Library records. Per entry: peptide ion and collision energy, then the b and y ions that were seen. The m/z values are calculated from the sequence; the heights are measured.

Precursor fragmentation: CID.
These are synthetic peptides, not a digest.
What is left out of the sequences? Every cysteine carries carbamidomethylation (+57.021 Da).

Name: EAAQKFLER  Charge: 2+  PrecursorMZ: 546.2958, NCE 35
[
175.119 ... 17 y1
201.087 ... 6 b2
272.124 ... 4 b3
304.162 ... 15 y2
338.177 ... 1 b6(2+)
346.708 ... 4 y5(2+)
394.719 ... 1 b7(2+)
400.183 ... 7 b4
410.737 ... 7 y6(2+)
417.246 ... 37 y3
446.256 ... 66 y7(2+)
459.240 ... 21 b8(2+)
481.775 ... 69 y8(2+)
564.314 ... 100 y4
675.346 ... 6 b6
692.409 ... 66 y5
788.430 ... 4 b7
820.468 ... 21 y6
891.505 ... 11 y7
917.473 ... 13 b8
962.542 ... 1 y8
]

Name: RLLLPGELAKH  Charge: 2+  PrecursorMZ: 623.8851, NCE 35
[
270.192 ... 2 b2
284.172 ... 5 y2
297.210 ... 2 b5(2+)
299.171 ... 2 y5(2+)
355.209 ... 3 y3
376.208 ... 2 y7(2+)
383.277 ... 5 b3
390.242 ... 1 b7(2+)
432.751 ... 1 y8(2+)
446.784 ... 3 b8(2+)
468.293 ... 13 y4
482.303 ... 3 b9(2+)
489.293 ... 2 y9(2+)
496.361 ... 18 b4
545.835 ... 16 y10(2+)
593.413 ... 13 b5
597.336 ... 15 y5
650.435 ... 3 b6
654.357 ... 1 y6
751.410 ... 11 y7
779.477 ... 13 b7
864.494 ... 3 y8
892.561 ... 9 b8
963.599 ... 32 b9
977.578 ... 1 y9
1090.662 ... 7 y10
1091.693 ... 100 b10
]

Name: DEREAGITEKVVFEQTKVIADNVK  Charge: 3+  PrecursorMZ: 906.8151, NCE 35
[
301.132 ... 2 b5(2+)
330.190 ... 1 y6(2+)
360.224 ... 21 y3
386.185 ... 2 b7(2+)
401.178 ... 4 b3
436.709 ... 2 b8(2+)
475.251 ... 16 y4
494.295 ... 1 y9(2+)
501.230 ... 2 b9(2+)
530.221 ... 9 b4
546.288 ... 29 y5
558.325 ... 12 y10(2+)
565.278 ... 7 b10(2+)
601.258 ... 15 b5
614.812 ... 49 b11(2+)
622.846 ... 8 y11(2+)
658.279 ... 11 b6
659.372 ... 43 y6
664.346 ... 27 b12(2+)
696.380 ... 25 y12(2+)
737.880 ... 10 b13(2+)
745.914 ... 14 y13(2+)
758.441 ... 62 y7
771.363 ... 83 b7
795.448 ... 19 y14(2+)
802.402 ... 18 b14(2+)
859.496 ... 26 y15(2+)
866.431 ... 29 b15(2+)
872.411 ... 34 b8
886.536 ... 79 y8
916.955 ... 6 b16(2+)
974.541 ... 9 y17(2+)
981.002 ... 51 b17(2+)
987.583 ... 43 y9
1001.453 ... 63 b9
1030.537 ... 38 b18(2+)
1031.083 ... 31 y18(2+)
1059.594 ... 7 y19(2+)
1087.079 ... 38 b19(2+)
1095.112 ... 13 y20(2+)
1115.642 ... 35 y10
1122.597 ... 57 b20(2+)
1129.548 ... 29 b10
1159.634 ... 15 y21(2+)
1180.111 ... 100 b21(2+)
1228.617 ... 39 b11
1237.132 ... 26 b22(2+)
1244.684 ... 36 y11
1286.666 ... 43 b23(2+)
1327.685 ... 20 b12
1391.753 ... 42 y12
1474.754 ... 6 b13
1490.821 ... 20 y13
1589.890 ... 4 y14
1603.796 ... 7 b14
1731.855 ... 1 b15
1832.902 ... 1 b16
1960.997 ... 1 b17
]

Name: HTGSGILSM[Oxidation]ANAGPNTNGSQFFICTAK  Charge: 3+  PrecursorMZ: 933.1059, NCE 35
[
296.135 ... 1 b3
319.198 ... 4 y3
370.194 ... 1 y6(2+)
377.198 ... 1 b8(2+)
383.167 ... 1 b4
440.189 ... 1 b5
450.716 ... 1 b9(2+)
479.228 ... 34 y4
486.234 ... 1 b10(2+)
507.758 ... 1 y8(2+)
543.256 ... 1 b11(2+)
551.273 ... 1 y9(2+)
553.273 ... 10 b6
578.774 ... 10 b12(2+)
579.784 ... 1 y10(2+)
592.312 ... 22 y5
607.285 ... 5 b13(2+)
636.806 ... 6 y11(2+)
655.812 ... 2 b14(2+)
666.357 ... 21 b7
687.330 ... 5 y12(2+)
712.833 ... 5 b15(2+)
739.381 ... 33 y6
744.351 ... 1 y13(2+)
753.389 ... 8 b8
763.357 ... 27 b16(2+)
792.877 ... 61 y14(2+)
820.378 ... 17 b17(2+)
821.388 ... 100 y15(2+)
848.889 ... 45 b18(2+)
856.907 ... 47 y16(2+)
886.449 ... 37 y7
892.405 ... 13 b19(2+)
900.424 ... 17 b9
971.461 ... 13 b10
1014.508 ... 22 y8
1022.964 ... 4 y19(2+)
1085.504 ... 33 b11
1101.540 ... 13 y9
1103.503 ... 28 b22(2+)
1156.542 ... 70 b12
1158.561 ... 40 y10
1160.045 ... 38 b23(2+)
1208.075 ... 3 y23(2+)
1213.563 ... 52 b13
1240.060 ... 7 b24(2+)
1251.591 ... 1 y24(2+)
1272.604 ... 24 y11
1330.626 ... 1 y26(2+)
1373.652 ... 8 y12
1424.659 ... 6 b15
1525.706 ... 3 b16
1639.749 ... 1 b17
1641.769 ... 8 y15
1783.803 ... 1 b19
]

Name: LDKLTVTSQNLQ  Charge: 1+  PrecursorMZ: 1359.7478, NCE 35
[
470.297 ... 1 b4
502.262 ... 1 y4
571.345 ... 3 b5
589.294 ... 1 y5
670.413 ... 15 b6
690.342 ... 8 y6
771.461 ... 16 b7
789.410 ... 4 y7
858.493 ... 8 b8
890.458 ... 5 y8
986.552 ... 22 b9
1003.542 ... 4 y9
1100.595 ... 34 b10
1131.637 ... 26 y10
1213.679 ... 100 b11
1246.664 ... 1 y11
]

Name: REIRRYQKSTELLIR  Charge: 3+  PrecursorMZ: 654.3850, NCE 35
[
200.121 ... 1 b3(2+)
201.147 ... 1 y3(2+)
278.172 ... 2 b4(2+)
286.151 ... 4 b2
288.203 ... 2 y2
322.211 ... 1 y5(2+)
356.222 ... 3 b5(2+)
399.235 ... 3 b3
401.287 ... 4 y3
416.250 ... 2 y7(2+)
480.298 ... 3 y8(2+)
501.783 ... 2 b7(2+)
514.371 ... 18 y4
555.336 ... 9 b4
565.831 ... 6 b8(2+)
609.347 ... 12 b9(2+)
625.859 ... 6 y10(2+)
643.414 ... 100 y5
703.909 ... 13 y11(2+)
711.437 ... 1 b5
724.392 ... 10 b11(2+)
744.461 ... 4 y6
780.934 ... 3 b12(2+)
831.493 ... 8 y7
837.476 ... 19 b13(2+)
838.502 ... 14 y13(2+)
874.501 ... 1 b6
894.018 ... 47 b14(2+)
903.023 ... 14 y14(2+)
959.588 ... 4 y8
1002.559 ... 1 b7
1087.647 ... 2 y9
1130.654 ... 1 b8
1250.710 ... 4 y10
1406.811 ... 1 y11
]

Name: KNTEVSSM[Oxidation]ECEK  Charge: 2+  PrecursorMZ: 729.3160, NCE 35
[
243.145 ... 5 b2
276.155 ... 2 y2
330.172 ... 2 b6(2+)
344.193 ... 3 b3
400.152 ... 1 y6(2+)
436.186 ... 18 y3
473.235 ... 9 b4
493.202 ... 2 y8(2+)
511.727 ... 1 b9(2+)
565.229 ... 8 y4
572.304 ... 21 b5
608.247 ... 1 y10(2+)
656.263 ... 12 b11(2+)
659.336 ... 8 b6
665.268 ... 5 y11(2+)
712.264 ... 31 y5
746.368 ... 4 b7
799.296 ... 22 y6
886.328 ... 100 y7
893.403 ... 4 b8
985.396 ... 56 y8
1022.446 ... 14 b9
1114.439 ... 18 y9
1182.477 ... 4 b10
1215.487 ... 37 y10
1311.519 ... 16 b11
1329.530 ... 58 y11
]

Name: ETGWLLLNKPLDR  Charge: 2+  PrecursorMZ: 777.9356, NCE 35
[
231.098 ... 1 b2
288.119 ... 3 b3
290.146 ... 1 y2
371.714 ... 2 y6(2+)
403.230 ... 2 y3
428.256 ... 24 y7(2+)
474.198 ... 6 b4
484.798 ... 7 y8(2+)
500.283 ... 90 y4
528.298 ... 1 b9(2+)
541.340 ... 21 y9(2+)
587.282 ... 12 b5
628.378 ... 37 y5
633.366 ... 1 b11(2+)
634.380 ... 14 y10(2+)
662.890 ... 40 y11(2+)
700.366 ... 16 b6
713.414 ... 28 y12(2+)
742.421 ... 90 y6
813.451 ... 13 b7
855.505 ... 100 y7
927.493 ... 12 b8
968.589 ... 90 y8
1055.588 ... 8 b9
1081.673 ... 52 y9
1152.641 ... 1 b10
1265.725 ... 3 b11
1267.752 ... 2 y10
1324.774 ... 3 y11
1380.752 ... 29 b12
1425.821 ... 1 y12
]

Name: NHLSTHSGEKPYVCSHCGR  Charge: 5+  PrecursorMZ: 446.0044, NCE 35
[
175.119 ... 4 y1
177.082 ... 1 y4(3+)
183.100 ... 1 b3(2+)
196.589 ... 1 y3(2+)
206.092 ... 1 y5(3+)
232.140 ... 5 y2
252.109 ... 32 b2
259.436 ... 2 y6(3+)
277.140 ... 1 b5(2+)
292.459 ... 1 y7(3+)
345.670 ... 23 b6(2+)
346.813 ... 10 y8(3+)
365.193 ... 12 b3
379.164 ... 100 y9(3+)
388.650 ... 16 y6(2+)
389.186 ... 16 b7(2+)
392.171 ... 30 y3
396.863 ... 18 b11(3+)
417.696 ... 8 b8(2+)
421.862 ... 28 y10(3+)
438.184 ... 23 y7(2+)
451.218 ... 4 b12(3+)
452.225 ... 1 b4
464.876 ... 7 y11(3+)
482.218 ... 13 b9(2+)
483.884 ... 32 y12(3+)
484.241 ... 32 b13(3+)
512.894 ... 78 y13(3+)
519.716 ... 15 y8(2+)
529.230 ... 21 y4
537.584 ... 14 b14(3+)
546.265 ... 16 b10(2+)
553.273 ... 8 b5
558.581 ... 9 y14(3+)
568.242 ... 53 y9(2+)
592.263 ... 11 y15(3+)
612.281 ... 5 b16(3+)
616.262 ... 6 y5
621.274 ... 14 y16(3+)
632.290 ... 2 y10(2+)
665.625 ... 1 b17(3+)
676.323 ... 1 b12(2+)
690.332 ... 1 b6
725.322 ... 1 y12(2+)
725.857 ... 1 b13(2+)
768.838 ... 4 y13(2+)
776.293 ... 3 y6
777.364 ... 2 b7
837.367 ... 1 y14(2+)
875.361 ... 1 y7
963.428 ... 1 b9
987.949 ... 1 y17(2+)
1026.444 ... 1 b18(2+)
1038.424 ... 1 y8
1056.479 ... 1 y18(2+)
]

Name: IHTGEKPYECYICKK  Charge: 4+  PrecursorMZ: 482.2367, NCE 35
[
138.108 ... 1 y2(2+)
145.751 ... 1 y3(3+)
147.113 ... 1 y1
183.446 ... 1 y4(3+)
205.113 ... 2 b4(2+)
218.123 ... 1 y3(2+)
251.150 ... 43 b2
255.141 ... 1 b7(3+)
269.635 ... 1 b5(2+)
274.665 ... 2 y4(2+)
275.208 ... 2 y2
291.144 ... 1 y6(3+)
333.682 ... 1 b6(2+)
334.158 ... 4 y7(3+)
352.198 ... 6 b3
352.510 ... 6 b9(3+)
356.197 ... 2 y5(2+)
382.208 ... 1 b7(2+)
388.512 ... 1 y8(3+)
409.219 ... 1 b4
420.863 ... 79 y9(3+)
435.238 ... 32 y3
436.212 ... 19 y6(2+)
463.740 ... 11 b8(2+)
500.733 ... 5 y7(2+)
506.576 ... 1 y11(3+)
525.583 ... 17 y12(3+)
528.261 ... 8 b9(2+)
538.262 ... 12 b5
548.323 ... 14 y4
551.246 ... 1 b13(3+)
582.265 ... 11 y8(2+)
593.945 ... 20 b14(3+)
604.952 ... 46 y14(3+)
608.277 ... 17 b10(2+)
630.791 ... 100 y9(2+)
666.357 ... 11 b6
689.808 ... 10 b11(2+)
694.839 ... 3 y10(2+)
711.386 ... 8 y5
759.360 ... 2 y11(2+)
787.871 ... 5 y12(2+)
826.366 ... 1 b13(2+)
871.416 ... 2 y6
890.413 ... 1 b14(2+)
926.473 ... 1 b8
1000.459 ... 1 y7
1163.522 ... 1 y8
1378.610 ... 1 b11
]

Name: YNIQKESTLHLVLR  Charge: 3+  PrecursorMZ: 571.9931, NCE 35
[
175.119 ... 6 y1
194.139 ... 1 y3(2+)
250.681 ... 3 y4(2+)
278.114 ... 55 b2
288.203 ... 9 y2
319.211 ... 45 y5(2+)
324.179 ... 1 b5(2+)
375.753 ... 11 y6(2+)
387.271 ... 47 y3
388.701 ... 12 b6(2+)
391.198 ... 13 b3
426.277 ... 6 y7(2+)
432.217 ... 1 b7(2+)
500.355 ... 100 y4
519.256 ... 8 b4
539.282 ... 2 b9(2+)
598.362 ... 53 y10(2+)
607.812 ... 23 b10(2+)
637.414 ... 67 y5
647.351 ... 4 b5
662.391 ... 49 y11(2+)
664.354 ... 12 b11(2+)
713.888 ... 5 b12(2+)
718.933 ... 70 y12(2+)
750.498 ... 14 y6
770.430 ... 9 b13(2+)
775.954 ... 44 y13(2+)
776.394 ... 44 b6
851.546 ... 7 y7
863.426 ... 2 b7
938.578 ... 19 y8
964.473 ... 8 b8
1067.621 ... 14 y9
1077.557 ... 19 b9
1195.716 ... 4 y10
1214.616 ... 1 b10
1323.774 ... 1 y11
]

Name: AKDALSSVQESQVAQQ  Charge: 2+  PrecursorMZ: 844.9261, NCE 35
[
275.135 ... 7 y2
315.166 ... 4 b3
346.172 ... 18 y3
386.203 ... 4 b4
445.241 ... 12 y4
499.287 ... 26 b5
515.264 ... 4 b10(2+)
573.299 ... 8 y5
586.320 ... 15 b6
622.810 ... 1 b12(2+)
660.331 ... 26 y6
672.344 ... 6 b13(2+)
673.352 ... 12 b7
707.862 ... 9 b14(2+)
771.892 ... 56 b15(2+)
772.420 ... 100 b8
789.374 ... 18 y7
809.408 ... 3 y15(2+)
900.479 ... 39 b9
917.432 ... 58 y8
1016.501 ... 11 y9
1029.521 ... 51 b10
1103.533 ... 16 y10
1116.553 ... 19 b11
1190.565 ... 39 y11
1244.612 ... 30 b12
1303.649 ... 7 y12
1343.680 ... 74 b13
1374.686 ... 3 y13
1414.717 ... 59 b14
1489.713 ... 3 y14
1542.776 ... 14 b15
]

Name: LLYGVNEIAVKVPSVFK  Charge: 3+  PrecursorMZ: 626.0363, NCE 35
[
227.175 ... 5 b2
289.171 ... 1 y5(2+)
294.181 ... 1 y2
390.239 ... 1 b3
402.753 ... 1 y7(2+)
447.260 ... 1 b4
452.287 ... 1 y8(2+)
487.805 ... 1 y9(2+)
544.347 ... 1 y10(2+)
546.329 ... 1 b5
577.334 ... 1 y5
608.869 ... 1 y11(2+)
660.372 ... 1 b6
665.890 ... 4 y12(2+)
676.403 ... 1 y6
715.424 ... 3 y13(2+)
742.430 ... 1 b14(2+)
743.935 ... 15 y14(2+)
789.414 ... 1 b7
791.964 ... 1 b15(2+)
804.498 ... 1 y7
825.467 ... 100 y15(2+)
865.498 ... 1 b16(2+)
882.009 ... 4 y16(2+)
902.498 ... 1 b8
903.566 ... 1 y8
973.535 ... 1 b9
974.603 ... 1 y9
1072.604 ... 1 b10
1087.687 ... 1 y10
1200.699 ... 1 b11
1299.767 ... 1 b12
]